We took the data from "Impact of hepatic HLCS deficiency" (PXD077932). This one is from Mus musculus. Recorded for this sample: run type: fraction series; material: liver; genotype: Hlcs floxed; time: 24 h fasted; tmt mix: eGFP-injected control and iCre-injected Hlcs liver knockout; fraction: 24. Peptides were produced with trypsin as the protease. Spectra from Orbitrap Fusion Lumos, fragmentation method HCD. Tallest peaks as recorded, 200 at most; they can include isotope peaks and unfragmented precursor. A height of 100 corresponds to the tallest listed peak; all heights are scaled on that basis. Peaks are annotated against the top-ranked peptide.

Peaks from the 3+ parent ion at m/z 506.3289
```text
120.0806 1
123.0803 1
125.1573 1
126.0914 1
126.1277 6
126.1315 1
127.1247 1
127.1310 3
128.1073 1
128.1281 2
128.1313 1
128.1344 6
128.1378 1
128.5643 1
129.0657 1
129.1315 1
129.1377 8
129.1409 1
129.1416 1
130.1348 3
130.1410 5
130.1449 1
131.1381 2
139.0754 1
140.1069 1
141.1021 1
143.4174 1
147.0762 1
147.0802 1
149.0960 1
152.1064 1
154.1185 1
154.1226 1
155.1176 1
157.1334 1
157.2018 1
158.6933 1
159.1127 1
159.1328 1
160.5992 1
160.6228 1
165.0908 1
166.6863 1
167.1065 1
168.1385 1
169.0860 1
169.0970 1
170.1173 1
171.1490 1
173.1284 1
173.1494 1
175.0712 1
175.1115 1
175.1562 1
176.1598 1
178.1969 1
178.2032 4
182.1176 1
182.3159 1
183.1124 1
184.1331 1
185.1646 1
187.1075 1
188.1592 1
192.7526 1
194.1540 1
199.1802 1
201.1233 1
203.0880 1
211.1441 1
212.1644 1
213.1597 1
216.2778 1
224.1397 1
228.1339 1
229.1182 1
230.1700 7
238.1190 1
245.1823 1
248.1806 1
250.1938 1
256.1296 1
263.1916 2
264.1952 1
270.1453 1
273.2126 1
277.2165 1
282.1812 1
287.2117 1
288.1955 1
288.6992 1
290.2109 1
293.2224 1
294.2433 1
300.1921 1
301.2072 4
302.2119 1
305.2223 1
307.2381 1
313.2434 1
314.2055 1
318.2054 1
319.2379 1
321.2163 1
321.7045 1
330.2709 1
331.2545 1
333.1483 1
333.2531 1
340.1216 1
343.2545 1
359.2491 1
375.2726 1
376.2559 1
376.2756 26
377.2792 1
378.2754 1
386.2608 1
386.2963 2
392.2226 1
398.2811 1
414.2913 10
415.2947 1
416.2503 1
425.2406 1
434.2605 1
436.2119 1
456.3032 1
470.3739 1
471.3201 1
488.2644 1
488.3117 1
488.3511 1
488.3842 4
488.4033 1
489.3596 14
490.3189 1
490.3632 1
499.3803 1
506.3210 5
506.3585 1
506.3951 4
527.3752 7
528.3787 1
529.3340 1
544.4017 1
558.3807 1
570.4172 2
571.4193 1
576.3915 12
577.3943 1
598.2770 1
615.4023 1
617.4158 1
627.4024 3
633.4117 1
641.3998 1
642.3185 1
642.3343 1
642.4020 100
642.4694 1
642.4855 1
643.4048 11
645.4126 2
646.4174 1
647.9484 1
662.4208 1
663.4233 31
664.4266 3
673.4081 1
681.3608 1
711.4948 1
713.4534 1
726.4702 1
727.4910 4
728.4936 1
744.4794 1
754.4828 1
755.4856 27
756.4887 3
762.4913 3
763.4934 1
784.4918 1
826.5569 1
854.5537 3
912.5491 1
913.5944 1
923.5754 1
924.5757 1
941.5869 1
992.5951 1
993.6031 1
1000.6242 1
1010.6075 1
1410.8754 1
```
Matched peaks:
mz,ion
126.13,tag reporter
126.13,tag reporter
127.12,tag reporter
127.13,tag reporter
128.13,tag reporter
128.13,tag reporter
128.13,tag reporter
128.14,tag reporter
129.13,tag reporter
129.14,tag reporter
129.14,tag reporter
129.14,tag reporter
130.13,tag reporter
130.14,tag reporter
130.14,tag reporter
131.14,tag reporter
147.08,SS-CO internal
159.11,VS-CO internal
169.10,VS-H2O internal
173.13,SL-CO internal
175.07,SS internal
183.11,SL-H2O internal
185.16,IV-CO internal
187.11,VS internal
201.12,SL internal
213.16,IV internal
229.12,ID internal
230.17,cleaved tag
245.18,y2++
273.21,a1
282.18,IVS-H2O internal
300.19,IVS internal
301.21,b1
302.21,b1 isotope
359.25,y1-NH3
376.28,y1
377.28,y1 isotope
386.30,a2
414.29,b2
415.29,b2 isotope
489.36,y2
490.36,y2 isotope
499.38,a3
527.38,b3
528.38,b3 isotope
558.38,y3-H2O
576.39,y3
577.39,y3 isotope
642.40,b4
643.40,b4 isotope
645.41,y4-H2O
646.42,y4-H2O isotope
663.42,y4
664.43,y4 isotope
727.49,a5
728.49,a5 isotope
744.48,y5-H2O
755.49,b5
756.49,b5 isotope
762.49,y5
763.49,y5 isotope
826.56,a6
854.55,b6
913.59,a7
923.58,b7-H2O
924.58,b7-H2O isotope
941.59,b7
1010.61,b8-H2O
Interpretation: [TMT6plex]-ALIDIVSSLK[TMT6plex], probability 99%
Modifications: a TMT 6/10/11-plex tag on the N-terminus and a TMT 6/10/11-plex tag on K10; Formula: C64[13C]8H127N13[15N]2O19; Theoretical neutral mass: 1515.9642 Da; Error: +0.5 ppm; Explained intensity: 84%; Backbone bonds with an ion: 9 of 9; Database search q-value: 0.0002; From protein: Acyl-CoA 6-desaturase (Fads2, Q9Z0R9); Residues: 422-431